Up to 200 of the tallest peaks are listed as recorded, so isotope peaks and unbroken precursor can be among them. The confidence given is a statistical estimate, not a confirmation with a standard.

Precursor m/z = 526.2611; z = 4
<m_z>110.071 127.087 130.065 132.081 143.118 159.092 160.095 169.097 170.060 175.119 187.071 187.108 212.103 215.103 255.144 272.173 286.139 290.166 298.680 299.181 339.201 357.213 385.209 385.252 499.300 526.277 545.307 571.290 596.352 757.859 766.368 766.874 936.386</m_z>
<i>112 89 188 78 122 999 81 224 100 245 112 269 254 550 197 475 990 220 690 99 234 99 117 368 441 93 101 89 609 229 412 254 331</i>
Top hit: VDAVWPGWGHASENPNLPR
Reliability: confident
Error: +1.1 ppm
Backbone bonds with an ion: 9 of 18
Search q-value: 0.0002
Order not shown by the fragments: V1-D2, P6-N14
Peak identities: 175.119 (y1 +R), 272.173 (y2 +P), 385.252 (y3 +L), 499.300 (y4 +N), 596.352 (y5 +P), 298.680 (y5²⁺), 766.368 (y14²⁺), 215.103 (b2 +VD), 286.139 (b3 +A), 385.209 (b4 +V), 571.290 (b5 +W), 255.144 (y2-NH3), 290.166 (y5-NH3²⁺), 757.859 (y14-NH3²⁺), 187.108 (a2), 357.213 (a4), 187.071 (internal DA), 212.103 (internal NP), 110.071 (imm H), 159.092 (imm W), 160.095 (imm W 13C), 299.181 (y5²⁺ 13C), 766.874 (y14²⁺ 13C)

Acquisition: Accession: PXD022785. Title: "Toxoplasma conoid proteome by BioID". The sample comes from Toxoplasma gondii RH. Sample conditions: strain: RH Δku80 TATi; material: tachyzoites; treatment: biotin; dose: 150 µM; time: 24 h; medium: ED1 medium in human foreskin fibroblasts; extract: streptavidin pulldown. For digestion, trypsin was used. Mass spectrometer used: Q Exactive.